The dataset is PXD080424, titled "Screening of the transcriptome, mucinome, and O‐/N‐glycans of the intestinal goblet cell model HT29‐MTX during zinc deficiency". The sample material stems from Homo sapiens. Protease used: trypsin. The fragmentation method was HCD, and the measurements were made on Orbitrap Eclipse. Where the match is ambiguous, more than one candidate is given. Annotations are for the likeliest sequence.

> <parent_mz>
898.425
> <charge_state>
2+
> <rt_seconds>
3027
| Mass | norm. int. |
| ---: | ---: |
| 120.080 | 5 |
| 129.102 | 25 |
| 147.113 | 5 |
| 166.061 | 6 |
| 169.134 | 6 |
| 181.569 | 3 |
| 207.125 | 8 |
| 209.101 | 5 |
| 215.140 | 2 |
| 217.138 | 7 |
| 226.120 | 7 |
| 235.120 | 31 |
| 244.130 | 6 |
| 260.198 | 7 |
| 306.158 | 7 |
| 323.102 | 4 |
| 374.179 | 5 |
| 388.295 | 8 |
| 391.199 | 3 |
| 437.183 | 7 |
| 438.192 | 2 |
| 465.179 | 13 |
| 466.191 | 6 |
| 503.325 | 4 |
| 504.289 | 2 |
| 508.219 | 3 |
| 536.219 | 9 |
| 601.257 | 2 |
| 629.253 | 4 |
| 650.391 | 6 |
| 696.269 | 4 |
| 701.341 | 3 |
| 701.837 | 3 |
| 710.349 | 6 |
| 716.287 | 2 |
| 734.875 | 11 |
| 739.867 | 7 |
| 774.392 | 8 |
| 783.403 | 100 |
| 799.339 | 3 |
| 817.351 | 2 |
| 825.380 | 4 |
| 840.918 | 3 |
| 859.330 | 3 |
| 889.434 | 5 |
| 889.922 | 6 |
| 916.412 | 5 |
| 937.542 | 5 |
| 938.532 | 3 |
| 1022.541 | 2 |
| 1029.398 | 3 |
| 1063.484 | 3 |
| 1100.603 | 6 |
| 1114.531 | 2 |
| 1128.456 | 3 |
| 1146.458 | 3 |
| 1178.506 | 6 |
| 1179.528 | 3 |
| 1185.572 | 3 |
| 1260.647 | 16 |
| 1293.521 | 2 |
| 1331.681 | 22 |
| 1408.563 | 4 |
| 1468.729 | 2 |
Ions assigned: 147.113 = y1 +K, 260.198 = y2 +L, 388.295 = y3 +K, 503.325 = y4 +D, 650.391 = y5 +F, 937.542 = y8 +STV, 1100.603 = y9 +Y, 1260.647 = y10 +C(cam), 1331.681 = y11 +A, 1468.729 = y12 +H, 734.875 = y12 2+, 783.403 = y13 2+ +P, 840.918 = y14 2+ +D, 465.179 = b4, 536.219 = b5 +A, 859.330 = b7 +C(cam)Y, 1146.458 = b10 +STV, 1293.521 = b11 +F, 1408.563 = b12 +D, 825.380 = b14 2+ +KL, 774.392 = y13-H2O 2+, 1029.398 = b9-H2O, 1128.456 = b10-H2O, 437.183 = a4, 508.219 = a5, 889.434 = precursor-H2O 2+, 889.922 = precursor-NH3 2+, 207.125 = internal PH-CO, 235.120 = internal PH, 244.130 = internal DK, 306.158 = internal PHA, 466.191 = internal PHAC(cam), 504.289 = internal FDKL, 629.253 = internal PHAC(cam)Y, 716.287 = internal PHAC(cam)YS, 120.080 = immonium F
Candidate: DDPHAC(cam)YSTVFDKLK
Estimated confidence: 99%
Modified residues: carbamidomethylation on C6; Molecular formula: C79H118N20O26S; Calculated mass: 1794.8247 Da; Share of listed intensity explained: 72%; Backbone bonds with an ion: 12 of 14; Protein: Albumin (ALB, P02769); Organism: Bos taurus; Measured neutral mass: 1794.835 Da; Order not fixed by the main ion series: S8-V10